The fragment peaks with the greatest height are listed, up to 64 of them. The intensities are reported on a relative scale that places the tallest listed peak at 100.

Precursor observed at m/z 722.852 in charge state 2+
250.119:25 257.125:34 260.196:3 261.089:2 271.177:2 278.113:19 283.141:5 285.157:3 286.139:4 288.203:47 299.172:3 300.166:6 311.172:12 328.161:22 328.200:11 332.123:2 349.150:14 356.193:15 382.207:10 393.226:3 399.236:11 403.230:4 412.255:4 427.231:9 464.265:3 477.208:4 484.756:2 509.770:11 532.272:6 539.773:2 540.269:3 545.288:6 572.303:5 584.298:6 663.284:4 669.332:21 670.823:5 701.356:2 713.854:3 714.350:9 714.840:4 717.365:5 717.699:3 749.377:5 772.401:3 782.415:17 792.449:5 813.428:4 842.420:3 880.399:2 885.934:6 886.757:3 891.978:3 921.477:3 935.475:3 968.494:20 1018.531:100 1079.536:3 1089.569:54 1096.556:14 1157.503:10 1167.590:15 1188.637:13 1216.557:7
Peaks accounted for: [(288.203, "y2 +IR"), (403.230, "y3 +D"), (532.272, "y4 +E"), (669.332, "y5 +H"), (782.415, "y6 +L"), (968.494, "y7 +W"), (1096.556, "y8 +Q"), (1167.590, "y9 +A"), (584.298, "y9(2+)"), (278.113, "b2 +NY"), (349.150, "b3 +A"), (477.208, "b4 +Q"), (663.284, "b5 +W"), (1157.503, "b9"), (271.177, "y2-NH3"), (1079.536, "y8-NH3"), (539.773, "y8-H2O(2+)"), (540.269, "y8-NH3(2+)"), (261.089, "b2-NH3"), (332.123, "b3-NH3"), (250.119, "a2")]
Putative peptide: NYAQWLHEDIR (99%)
Mods: none
Elemental formula: C65H93N19O19
Theoretical neutral mass: 1443.6895 Da
Cleavages seen: 8 of 10
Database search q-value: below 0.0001
Taxon: Myxococcus xanthus
Observed mass: 1443.689 Da
Probably mixed in: GGAAVAPENTLAAFR (2+, m/z 722.88): b4 257.125, b5 356.193, y3 393.226, b6 427.231, y8 921.477, y9 1018.531, y10 1089.569, y11 1188.637

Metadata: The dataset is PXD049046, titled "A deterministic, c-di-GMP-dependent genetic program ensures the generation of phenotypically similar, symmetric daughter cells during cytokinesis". The sample under study is from Myxococcus xanthus. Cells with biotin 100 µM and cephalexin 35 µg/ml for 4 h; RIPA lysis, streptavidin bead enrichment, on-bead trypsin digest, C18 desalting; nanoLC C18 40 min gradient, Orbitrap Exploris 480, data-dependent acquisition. Recorded for this sample: material: cells; treatment: biotin 100 µM and cephalexin 35 µg/ml; time: 4 h; medium: 1% CTT liquid medium; extract: streptavidin enrichment of biotinylated proteins, on-bead tryptic digest. Digestion protease: trypsin. Acquired on Orbitrap Exploris 480 with HCD.